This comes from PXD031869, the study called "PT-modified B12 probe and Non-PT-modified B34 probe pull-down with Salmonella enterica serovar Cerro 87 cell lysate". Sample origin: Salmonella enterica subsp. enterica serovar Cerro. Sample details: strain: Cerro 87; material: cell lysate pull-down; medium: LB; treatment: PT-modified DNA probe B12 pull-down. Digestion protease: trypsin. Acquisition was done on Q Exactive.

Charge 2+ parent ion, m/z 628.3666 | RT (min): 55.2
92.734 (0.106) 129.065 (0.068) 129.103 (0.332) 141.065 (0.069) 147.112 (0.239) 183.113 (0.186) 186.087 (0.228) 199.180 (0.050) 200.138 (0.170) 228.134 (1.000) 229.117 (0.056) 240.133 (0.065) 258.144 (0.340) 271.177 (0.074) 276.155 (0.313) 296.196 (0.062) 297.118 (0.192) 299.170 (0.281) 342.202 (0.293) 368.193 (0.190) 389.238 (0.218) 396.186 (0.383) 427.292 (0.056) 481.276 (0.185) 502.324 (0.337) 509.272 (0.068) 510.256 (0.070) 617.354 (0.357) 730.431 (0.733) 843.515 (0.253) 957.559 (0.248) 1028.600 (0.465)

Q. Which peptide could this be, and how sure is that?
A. AGVANLLDLIEK (confident)

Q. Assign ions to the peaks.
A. y1 +K 147.112, y2 +E 276.155, y3 +I 389.238, y4 +L 502.324, y5 +D 617.354, y6 +L 730.431, y7 +L 843.515, y8 +N 957.559, y9 +A 1028.600, b2 +AG 129.065, b3 +V 228.134, b4 +A 299.170, y1-H2O 129.103, y2-H2O 258.144, b5-NH3 396.186, b6-NH3 509.272, a3 200.138, a4 271.177, internal AN 186.087, internal LD 229.117, internal LLD 342.202

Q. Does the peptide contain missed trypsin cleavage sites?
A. None.

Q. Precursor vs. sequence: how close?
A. Expected m/z 628.3665; deviation +0.2 ppm.

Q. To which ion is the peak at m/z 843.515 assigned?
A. At m/z 843.515 the ion is y7, which denotes the last 7 residues (LLDLIEK), charge 1+.